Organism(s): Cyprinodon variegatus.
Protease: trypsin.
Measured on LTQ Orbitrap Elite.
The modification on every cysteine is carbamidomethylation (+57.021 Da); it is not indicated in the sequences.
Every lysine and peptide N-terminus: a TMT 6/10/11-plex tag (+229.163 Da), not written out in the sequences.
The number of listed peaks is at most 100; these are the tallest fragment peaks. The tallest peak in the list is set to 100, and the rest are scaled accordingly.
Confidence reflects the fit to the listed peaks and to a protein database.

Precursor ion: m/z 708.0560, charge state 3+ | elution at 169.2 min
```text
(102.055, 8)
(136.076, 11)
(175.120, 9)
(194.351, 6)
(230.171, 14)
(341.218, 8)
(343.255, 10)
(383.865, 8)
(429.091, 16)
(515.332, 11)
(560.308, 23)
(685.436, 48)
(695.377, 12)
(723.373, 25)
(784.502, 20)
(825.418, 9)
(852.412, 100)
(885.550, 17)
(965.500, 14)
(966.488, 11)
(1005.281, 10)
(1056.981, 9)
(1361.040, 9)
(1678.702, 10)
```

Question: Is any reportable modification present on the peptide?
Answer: Modifications to report: none.

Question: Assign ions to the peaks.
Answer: 175.120 = y1, 515.332 = y5, 685.436 = y7, 784.502 = y8, 885.550 = y9, 343.255 = b1, 560.308 = b3, 723.373 = b4, 852.412 = b5, 965.500 = b6, 695.377 = a4, 341.218 = GILG internal, 102.055 = E immonium, 136.076 = Y immonium, 230.171 = whole tag

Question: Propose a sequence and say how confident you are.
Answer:
1. LCGYELANSTVGILGLGR (99%)

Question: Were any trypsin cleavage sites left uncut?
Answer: Missed cleavages: none.

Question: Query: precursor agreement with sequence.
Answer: The expected m/z is 708.0558, making the error +0.3 ppm.

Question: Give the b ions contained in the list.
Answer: b1, b3, b4, b5 and b6.

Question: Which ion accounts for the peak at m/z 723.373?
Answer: The identity of the m/z 723.373 peak is b4: the first 4 residues (LCGY), charge 1+.